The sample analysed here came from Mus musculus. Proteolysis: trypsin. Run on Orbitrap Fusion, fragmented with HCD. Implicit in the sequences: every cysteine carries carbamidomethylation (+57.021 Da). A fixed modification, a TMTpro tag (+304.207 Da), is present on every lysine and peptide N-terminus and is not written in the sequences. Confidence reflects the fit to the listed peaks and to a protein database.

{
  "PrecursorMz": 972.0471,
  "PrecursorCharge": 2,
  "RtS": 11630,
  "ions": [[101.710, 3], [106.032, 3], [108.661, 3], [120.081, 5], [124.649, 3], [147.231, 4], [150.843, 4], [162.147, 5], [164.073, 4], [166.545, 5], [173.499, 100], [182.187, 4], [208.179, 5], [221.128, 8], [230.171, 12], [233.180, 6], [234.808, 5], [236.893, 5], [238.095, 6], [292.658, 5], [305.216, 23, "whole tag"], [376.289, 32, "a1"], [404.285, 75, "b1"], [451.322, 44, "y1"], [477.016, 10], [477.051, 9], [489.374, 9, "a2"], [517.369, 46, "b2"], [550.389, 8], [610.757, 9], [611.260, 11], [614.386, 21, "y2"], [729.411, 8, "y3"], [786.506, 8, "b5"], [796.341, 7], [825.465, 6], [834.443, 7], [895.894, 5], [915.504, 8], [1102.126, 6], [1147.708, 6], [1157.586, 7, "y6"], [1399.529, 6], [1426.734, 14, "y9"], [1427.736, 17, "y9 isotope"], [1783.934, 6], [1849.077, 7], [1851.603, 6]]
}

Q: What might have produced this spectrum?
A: VIPTANQWDYK (near certain, 99%)

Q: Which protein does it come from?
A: Inositol 1,4,5-trisphosphate-gated calcium channel ITPR3 (Itpr3, P70227), residues 1579 to 1589.

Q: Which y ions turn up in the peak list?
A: y1, y2, y3, y6 and y9.

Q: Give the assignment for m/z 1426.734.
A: The peak at m/z 1426.734 belongs to y9, i.e. the last 9 residues (PTANQWDYK), charge 1+.

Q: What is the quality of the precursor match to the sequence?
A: Against the calculated m/z of 972.0477, the error is -0.7 ppm.